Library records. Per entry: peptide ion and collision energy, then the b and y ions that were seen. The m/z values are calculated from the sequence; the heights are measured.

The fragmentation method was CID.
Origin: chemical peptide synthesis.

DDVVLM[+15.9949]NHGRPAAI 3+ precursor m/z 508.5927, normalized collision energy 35
203.139 4 (y2)
231.061 11 (b2)
274.176 1 (y3)
330.130 19 (b3)
361.209 1 (y7^2)
371.229 2 (y4)
418.230 2 (y8^2)
429.198 19 (b4)
470.713 5 (b8^2)
491.748 12 (y9^2)
499.224 15 (b9^2)
527.330 1 (y5)
542.282 2 (b5)
548.290 63 (y10^2)
577.275 1 (b10^2)
584.352 3 (y6)
597.824 100 (y11^2)
647.358 56 (y12^2)
661.320 1 (b12^2)
689.317 3 (b6)
696.838 4 (b13^2)
704.872 1 (y13^2)
721.410 1 (y7)
803.360 8 (b7)
835.453 1 (y8)
1095.573 1 (y10)

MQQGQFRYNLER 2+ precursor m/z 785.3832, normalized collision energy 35
260.106 8 (b2)
304.162 5 (y2)
388.165 5 (b3)
417.246 8 (y3)
438.711 1 (b7^2)
445.186 3 (b4)
499.264 4 (y7^2)
520.243 2 (b8^2)
531.289 16 (y4)
563.294 3 (y8^2)
573.245 3 (b5)
577.264 2 (b9^2)
591.804 14 (y9^2)
633.806 2 (b10^2)
655.834 15 (y10^2)
694.352 49 (y5)
698.327 2 (b11^2)
719.863 10 (y11^2)
720.313 10 (b6)
850.453 2 (y6)
876.414 21 (b7)
997.521 3 (y7)
1039.478 7 (b8)
1125.580 2 (y8)
1153.521 15 (b9)
1182.601 2 (y9)
1266.605 14 (b10)
1310.660 1 (y10)
1395.647 100 (b11)
1438.719 1 (y11)

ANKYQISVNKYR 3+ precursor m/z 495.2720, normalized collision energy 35
175.119 3 (y1)
186.087 5 (b2)
233.642 1 (y3^2)
239.126 1 (b4^2)
290.664 10 (y4^2)
303.156 2 (b5^2)
314.182 3 (b3)
338.182 20 (y2)
340.198 10 (y5^2)
359.698 1 (b6^2)
383.714 27 (y6^2)
403.214 5 (b7^2)
440.256 19 (y7^2)
452.748 1 (b8^2)
466.277 31 (y3)
477.246 7 (b4)
504.285 13 (y8^2)
509.769 1 (b9^2)
573.817 1 (b10^2)
580.320 58 (y4)
585.817 100 (y9^2)
605.304 13 (b5)
649.864 76 (y10^2)
655.349 3 (b11^2)
679.389 24 (y5)
706.886 8 (y11^2)
718.388 9 (b6)
766.421 34 (y6)
805.420 5 (b7)
879.505 10 (y7)
904.489 2 (b8)
1007.563 2 (y8)
1018.532 1 (b9)
1146.627 1 (b10)
1170.627 1 (y9)
1309.690 1 (b11)

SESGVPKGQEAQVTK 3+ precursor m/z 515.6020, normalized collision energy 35
147.113 1 (y1)
174.118 1 (y3^2)
217.082 11 (b2)
238.147 1 (y4^2)
248.160 1 (y2)
304.114 2 (b3)
338.187 1 (y6^2)
343.179 1 (b7^2)
347.229 1 (y3)
361.135 1 (b4)
402.217 1 (y7^2)
460.204 3 (b5)
475.287 1 (y4)
494.775 7 (y9^2)
500.241 4 (b10^2)
535.759 1 (b11^2)
543.301 28 (y10^2)
546.325 1 (y5)
592.835 3 (y11^2)
599.789 1 (b12^2)
621.346 14 (y12^2)
649.323 1 (b13^2)
664.862 100 (y13^2)
675.367 1 (y6)
685.352 1 (b7)
699.847 1 (b14^2)
729.383 1 (y14^2)
742.373 1 (b8)
803.426 1 (y7)
860.447 1 (y8)
870.432 1 (b9)

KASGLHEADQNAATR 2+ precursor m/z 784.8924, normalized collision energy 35
276.167 3 (y2)
287.171 3 (b3)
347.204 4 (y3)
418.241 4 (y4)
455.225 1 (b9^2)
457.277 17 (b5)
519.254 1 (b10^2)
532.284 12 (y5)
556.758 16 (y10^2)
576.276 12 (b11^2)
594.336 20 (b6)
611.794 1 (b12^2)
641.810 2 (y12^2)
647.313 2 (b13^2)
660.342 100 (y6)
685.326 44 (y13^2)
697.837 1 (b14^2)
720.845 81 (y14^2)
723.378 42 (b7)
794.416 8 (b8)
846.406 69 (y8)
909.442 74 (b9)
975.449 63 (y9)
1037.501 5 (b10)
1112.508 83 (y10)
1151.544 5 (b11)
1222.581 11 (b12)
1225.592 4 (y11)
1282.613 11 (y12)
1293.618 4 (b13)
1369.646 4 (y13)
1394.666 9 (b14)
1440.683 3 (y14)

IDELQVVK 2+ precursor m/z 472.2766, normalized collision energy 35
147.113 7 (y1)
229.118 42 (b2)
246.181 9 (y2)
345.250 10 (y3)
358.161 17 (b3)
358.221 17 (y6^2)
415.735 1 (y7^2)
586.392 26 (y5)
599.304 4 (b5)
698.372 7 (b6)
715.435 100 (y6)
797.440 20 (b7)
830.462 46 (y7)